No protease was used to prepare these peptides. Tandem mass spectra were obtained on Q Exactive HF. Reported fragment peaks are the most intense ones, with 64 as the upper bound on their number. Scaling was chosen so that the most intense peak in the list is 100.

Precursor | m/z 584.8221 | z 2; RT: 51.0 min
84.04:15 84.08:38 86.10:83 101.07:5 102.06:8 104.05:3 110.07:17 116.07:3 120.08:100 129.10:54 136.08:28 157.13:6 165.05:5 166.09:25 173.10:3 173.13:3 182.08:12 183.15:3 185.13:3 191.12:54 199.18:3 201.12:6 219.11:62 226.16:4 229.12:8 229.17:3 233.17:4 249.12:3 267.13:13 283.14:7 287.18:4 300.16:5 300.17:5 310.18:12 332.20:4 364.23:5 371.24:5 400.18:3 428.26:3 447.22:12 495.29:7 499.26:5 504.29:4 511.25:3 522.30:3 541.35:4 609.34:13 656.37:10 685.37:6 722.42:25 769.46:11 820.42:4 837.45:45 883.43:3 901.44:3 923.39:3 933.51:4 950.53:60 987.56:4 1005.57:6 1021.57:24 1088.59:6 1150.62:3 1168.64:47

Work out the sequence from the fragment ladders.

Precursor (2+) at m/z 584.8221: neutral mass 1167.630 Da.

The y series is read from the C-terminus and starts from water plus a proton (19.018):
y1 182.08: +163.06 = Y
y2 310.18: +128.10 = K
y4 495.29: +185.11 = a gap that fits G + K (order open)
y5 609.34: +114.05 = N
y6 722.42: +113.08 = L/I
y7 837.45: +115.03 = D
y8 950.53: +113.08 = L/I
y9 1021.57: +71.04 = A
Remaining mass between the last y ion and MH+: 147.07 = F

b series, N-terminal end first, starting from the mass of a proton (1.007):
b2 219.11: +218.10 = a gap that fits A + F (order open)
b3 332.20: +113.09 = L/I
b4 447.22: +115.02 = D
b? 987.56: +540.34 = unidentified residues
Last b -> MH+ - H2O (whole peptide): 163.07 = Y

Sequence with mass gaps: FALDLN[gap 185.11]KY. Any L could be I.

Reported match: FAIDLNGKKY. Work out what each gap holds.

185.11 Da is GK, whose residues add up to 185.116.
Total: 1167.629 Da calculated, 1167.630 Da from the precursor.

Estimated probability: 99%
Annotated peaks: imm. K-NH3 (84.08) | imm. L/I (86.10) | imm. F (120.08) | imm. Y (136.08) | int(AI-CO) (157.13) | y1 (182.08) | int(AI) (185.13) | a2 (191.12) | int(ID-CO) (201.12) | b2 (219.11) | int(ID) (229.12) | int(AID) (300.16) | int(NGK) (300.17) | y2 (310.18) | b3 (332.20) | int(DLNG) (400.18) | int(NGKK) (428.26) | b4 (447.22) | y4 (495.29) | y5 (609.34) | y6 (722.42) | y7-NH3 (820.42) | y7 (837.45) | y8-NH3 (933.51) | y8 (950.53) | b9 (987.56) | y9 (1021.57) | precursor (1168.64)